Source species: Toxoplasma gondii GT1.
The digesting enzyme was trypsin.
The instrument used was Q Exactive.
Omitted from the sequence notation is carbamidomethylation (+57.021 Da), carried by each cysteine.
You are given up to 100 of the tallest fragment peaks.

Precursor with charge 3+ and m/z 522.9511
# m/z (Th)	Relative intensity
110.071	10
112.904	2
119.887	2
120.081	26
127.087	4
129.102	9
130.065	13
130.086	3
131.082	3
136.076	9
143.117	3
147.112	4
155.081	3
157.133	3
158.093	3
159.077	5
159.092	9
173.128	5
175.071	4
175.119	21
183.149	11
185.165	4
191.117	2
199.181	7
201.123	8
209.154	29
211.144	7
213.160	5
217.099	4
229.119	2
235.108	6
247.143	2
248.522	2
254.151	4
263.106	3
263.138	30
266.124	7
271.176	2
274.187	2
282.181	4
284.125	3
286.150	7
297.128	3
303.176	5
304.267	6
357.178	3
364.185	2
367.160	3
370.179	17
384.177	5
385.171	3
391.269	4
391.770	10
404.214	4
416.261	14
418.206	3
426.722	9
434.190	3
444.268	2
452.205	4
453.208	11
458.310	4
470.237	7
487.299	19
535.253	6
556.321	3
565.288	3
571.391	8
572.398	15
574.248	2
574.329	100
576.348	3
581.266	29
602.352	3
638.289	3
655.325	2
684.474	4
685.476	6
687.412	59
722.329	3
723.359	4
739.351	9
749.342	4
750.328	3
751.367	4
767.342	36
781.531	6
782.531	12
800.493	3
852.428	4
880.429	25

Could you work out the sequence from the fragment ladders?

From precursor m/z 522.9511 and charge 3+, the neutral mass comes to 1565.831 Da.

The y series goes from the C-terminus, and its starting value is water plus a proton (19.018):
y1 175.119: +156.101 = R
y2 303.176: +128.057 = Q
y3 416.261: +113.085 = L/I
y4 487.299: +71.038 = A
y5 574.329: +87.030 = S
y6 687.412: +113.083 = L/I
y7 800.493: +113.081 = L/I
The whole peptide (MH+) lies 766.35 above the last y ion, matching an unassigned stretch

From the N-terminus, the b series, with one proton (1.007) as its origin:
b? 453.208: +452.201 = an unassigned stretch
b? 581.266: +128.058 = Q
b? 767.342: +186.076 = W
b? 880.429: +113.087 = L/I

Reading, N- to C-terminus: [452.201]QWLLSALQR (unresolved stretches are given as masses). Mass does not tell L from I, so L stands for either.

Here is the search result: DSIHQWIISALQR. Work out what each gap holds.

The gap of 452.201 is DSIH, calculated 452.202.
Total: 1565.831 Da calculated, 1565.831 Da from the precursor.

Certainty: 99%
Matched peaks: {"y1 +R": 175.119, "y2 +Q": 303.176, "y3 +L": 416.261, "y4 +A": 487.299, "y5 +S": 574.329, "y6 +I": 687.412, "y7 +I": 800.493, "b4": 453.208, "b5 +Q": 581.266, "b6 +W": 767.342, "b6++": 384.177, "b7 +I": 880.429, "y1-NH3": 158.093, "y2-NH3": 286.150, "y5-H2O": 556.321, "b6-H2O": 749.342, "b6-NH3": 750.328, "a2": 175.071, "a6": 739.351, "a7": 852.428, "SA-CO internal": 131.082, "SA internal": 159.077, "SI-CO internal": 173.128, "SI internal": 201.123, "HQ internal": 266.124, "HQW internal": 452.205, "IHQW internal": 565.288, "immonium H": 110.071, "immonium W": 159.092}